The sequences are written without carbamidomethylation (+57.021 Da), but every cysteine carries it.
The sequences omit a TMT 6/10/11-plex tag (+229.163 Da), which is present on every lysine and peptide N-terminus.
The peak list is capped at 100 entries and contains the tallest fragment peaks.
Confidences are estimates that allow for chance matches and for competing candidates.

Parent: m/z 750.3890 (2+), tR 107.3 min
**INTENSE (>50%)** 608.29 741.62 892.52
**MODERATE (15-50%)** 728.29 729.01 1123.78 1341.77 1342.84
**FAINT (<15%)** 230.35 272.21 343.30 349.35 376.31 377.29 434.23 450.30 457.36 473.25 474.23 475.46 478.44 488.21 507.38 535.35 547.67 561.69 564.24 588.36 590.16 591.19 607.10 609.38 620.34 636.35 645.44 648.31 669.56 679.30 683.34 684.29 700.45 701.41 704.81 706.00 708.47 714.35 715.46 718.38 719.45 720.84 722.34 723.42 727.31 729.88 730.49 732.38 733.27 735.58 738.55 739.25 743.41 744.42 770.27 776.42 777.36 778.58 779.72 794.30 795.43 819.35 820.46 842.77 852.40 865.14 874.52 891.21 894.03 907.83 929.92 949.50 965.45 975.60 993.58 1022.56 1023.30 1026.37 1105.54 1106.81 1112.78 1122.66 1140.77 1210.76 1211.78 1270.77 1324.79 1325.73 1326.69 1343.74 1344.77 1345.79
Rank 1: FTGLEDTFANR
Match probability: 0.99
Molecular formula: C64[13C]4H103N16[15N]O21 | Mass error: +1.0 ppm | From protein: Multidrug resistance-associated protein (PAPYR_3321, A0ABQ8UMA8) | Stretches of unproven order: none
Identified fragments:
- y2-NH3+, 272.21
- y3-NH3+, 343.30
- a1+, 349.35
- b1+, 377.29
- a2+, 450.30
- b2+, 478.44
- b3+, 535.35
- y5+, 608.29
- y5+ iso1, 609.38
- b4+, 648.31
- y6+, 723.42
- prec-H2O++, 741.62
- b5+, 777.36
- y7+, 852.40
- b6-H2O+, 874.52
- b6+, 892.52
- b7-H2O+, 975.60
- b7+, 993.58
- y9+, 1022.56
- y10+, 1123.78
- b8+, 1140.77
- b9+, 1211.78
- b10+, 1325.73
- b10+ iso1, 1326.69

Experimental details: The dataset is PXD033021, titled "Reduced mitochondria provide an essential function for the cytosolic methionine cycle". The sample is from Paratrimastix pyriformis. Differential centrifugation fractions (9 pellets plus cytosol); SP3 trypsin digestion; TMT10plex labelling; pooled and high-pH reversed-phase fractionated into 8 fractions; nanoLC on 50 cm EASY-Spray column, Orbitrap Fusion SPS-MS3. Experimental condition: material: cells; tmt channels: differential centrifugation subcellular fractions (LOPIT). Proteins were digested with trypsin. Fragmentation was carried out by CID, with Orbitrap Fusion as the instrument. Fragment tolerance: 0.5 m/z.